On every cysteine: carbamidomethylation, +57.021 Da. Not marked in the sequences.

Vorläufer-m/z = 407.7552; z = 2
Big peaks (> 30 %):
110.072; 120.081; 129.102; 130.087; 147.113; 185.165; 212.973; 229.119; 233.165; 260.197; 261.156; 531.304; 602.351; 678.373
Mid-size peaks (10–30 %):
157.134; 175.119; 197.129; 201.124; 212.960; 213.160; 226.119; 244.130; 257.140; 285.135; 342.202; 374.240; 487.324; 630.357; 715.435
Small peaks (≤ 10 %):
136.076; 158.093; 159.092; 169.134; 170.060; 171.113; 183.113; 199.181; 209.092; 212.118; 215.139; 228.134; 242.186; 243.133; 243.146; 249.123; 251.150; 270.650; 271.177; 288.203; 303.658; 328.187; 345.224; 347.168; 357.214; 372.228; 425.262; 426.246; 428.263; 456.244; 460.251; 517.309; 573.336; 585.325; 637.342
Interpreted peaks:
  147.113 y1 +K
  261.156 y2 +N
  374.240 y3 +I
  602.351 y5 +EV
  715.435 y6 +L
  213.160 b2 +VL
  342.202 b3 +E
  129.102 y1-18
  130.087 y1-17
  243.146 y2-18
  244.130 y2-17
  357.214 y3-17
  585.325 y5-17
  185.165 a2
  456.244 internal EVIN
Sequences that fit: {"VLEVINK": 0.50, "VIEVINK": 0.50}
Mass alone cannot separate the I and L versions.
Precursor neutral mass: 813.496 Da

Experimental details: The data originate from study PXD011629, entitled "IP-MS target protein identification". Recorded for this sample: material: SDS-PAGE gel band of immunoprecipitate; treatment: immunoprecipitation with monoclonal antibody; extract: antibody pull-down, in-gel digest. Protease used: trypsin. Precursors were fragmented using HCD.